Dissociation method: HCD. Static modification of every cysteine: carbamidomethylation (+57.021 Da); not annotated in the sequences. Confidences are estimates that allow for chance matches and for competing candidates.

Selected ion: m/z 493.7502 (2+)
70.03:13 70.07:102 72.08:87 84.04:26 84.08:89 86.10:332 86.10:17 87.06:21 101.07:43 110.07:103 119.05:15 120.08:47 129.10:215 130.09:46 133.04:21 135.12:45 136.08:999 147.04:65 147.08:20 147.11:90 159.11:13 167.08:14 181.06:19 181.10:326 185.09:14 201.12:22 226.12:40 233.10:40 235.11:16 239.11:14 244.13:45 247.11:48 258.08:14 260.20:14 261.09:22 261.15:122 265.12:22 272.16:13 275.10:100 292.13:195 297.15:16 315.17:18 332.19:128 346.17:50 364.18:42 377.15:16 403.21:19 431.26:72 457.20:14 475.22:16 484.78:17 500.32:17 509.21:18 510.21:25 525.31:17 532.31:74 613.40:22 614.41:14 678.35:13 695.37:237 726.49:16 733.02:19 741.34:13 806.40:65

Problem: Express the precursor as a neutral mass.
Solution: In daltons, 985.486, from (m/z − 1.00728) × 2.

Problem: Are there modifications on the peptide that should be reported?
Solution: Modifications to report: none.

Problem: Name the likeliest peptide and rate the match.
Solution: YQYTVANK
Estimated confidence: very high, 99%

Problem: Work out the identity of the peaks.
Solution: 72.08 is imm(V), 84.04 is imm(Q-NH3), 84.08 is imm(K-NH3), 87.06 is imm(N), 101.07 is imm(Q), 129.10 is y1-H2O, 130.09 is y1-NH3, 136.08 is imm(Y), 147.11 is y1, 201.12 is internal TV, 244.13 is y2-NH3, 247.11 is internal YT-H2O, 261.15 is y2, 265.12 is internal YT, 272.16 is internal TVA, 275.10 is b2-NH3, 292.13 is b2, 315.17 is y3-NH3, 332.19 is y3, 346.17 is internal YTV-H2O, 364.18 is internal YTV, 403.21 is y7-H2O^2, 431.26 is y4, 532.31 is y5, 695.37 is y6, 806.40 is y7-NH3